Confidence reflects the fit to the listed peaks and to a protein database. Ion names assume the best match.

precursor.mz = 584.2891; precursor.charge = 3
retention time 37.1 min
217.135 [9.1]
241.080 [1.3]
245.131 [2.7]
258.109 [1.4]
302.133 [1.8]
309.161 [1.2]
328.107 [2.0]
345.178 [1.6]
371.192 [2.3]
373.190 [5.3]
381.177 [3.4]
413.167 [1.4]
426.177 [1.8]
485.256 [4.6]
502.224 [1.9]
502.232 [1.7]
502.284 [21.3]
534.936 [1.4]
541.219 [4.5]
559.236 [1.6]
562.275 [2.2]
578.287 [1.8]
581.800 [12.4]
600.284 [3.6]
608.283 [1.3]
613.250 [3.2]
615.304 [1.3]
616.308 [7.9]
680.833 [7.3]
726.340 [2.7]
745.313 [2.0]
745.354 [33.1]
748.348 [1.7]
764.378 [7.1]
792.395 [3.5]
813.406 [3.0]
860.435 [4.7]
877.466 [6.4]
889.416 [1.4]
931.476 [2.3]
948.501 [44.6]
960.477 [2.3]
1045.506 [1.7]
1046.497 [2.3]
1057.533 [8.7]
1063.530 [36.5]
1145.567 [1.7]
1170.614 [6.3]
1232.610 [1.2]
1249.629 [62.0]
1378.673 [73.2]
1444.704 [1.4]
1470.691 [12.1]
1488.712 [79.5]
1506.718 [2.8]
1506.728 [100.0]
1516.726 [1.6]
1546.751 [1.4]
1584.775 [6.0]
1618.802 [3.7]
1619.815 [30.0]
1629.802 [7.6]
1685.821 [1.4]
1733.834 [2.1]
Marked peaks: 217.135 -> a(2), 245.131 -> b(2), 258.109 -> internal QE, 302.133 -> internal SVD, 309.161 -> y(5)^2, 371.192 -> internal LQE, 373.190 -> b(3), 485.256 -> y(4)-17, 502.232 -> b(4), 502.284 -> y(4), 578.287 -> prec-18^3, 581.800 -> y(10)^2, 600.284 -> y(5)-17, 616.308 -> y(11)-18^2, 680.833 -> y(12)-18^2, 745.354 -> y(13)-17^2, 764.378 -> y(6), 860.435 -> y(7)-17, 877.466 -> y(7), 931.476 -> y(8)-17, 948.501 -> y(8), 1046.497 -> y(9)-17, 1063.530 -> y(9), 1145.567 -> y(10)-17, 1232.610 -> y(11)-17, 1249.629 -> y(11), 1378.673 -> y(12), 1488.712 -> y(13)-18, 1506.728 -> y(13), 1619.815 -> y(14)
Candidate sequences: {"MLQESVDALFDNGRR": "99%"}
Modifications: none
Molecular formula: C73H119N23O25S
Theoretical neutral mass: 1749.8468 Da
Precursor mass error: -0.8 ppm
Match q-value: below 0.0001
Source protein: DNA-directed RNA polymerase subunit beta' (rpoC, Q9AAU1)
Location: 300-314
Organism: Caulobacter vibrioides
Residues whose order the peaks leave open: N12-R15

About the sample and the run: Sample species: Caulobacter vibrioides NA1000. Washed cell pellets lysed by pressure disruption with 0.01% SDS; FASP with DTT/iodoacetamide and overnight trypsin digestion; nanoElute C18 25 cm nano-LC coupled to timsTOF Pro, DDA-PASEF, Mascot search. Conditions of this sample: strain: NA1000; material: whole cells. The proteins underwent trypsin digestion. Data were collected on timsTOF Pro.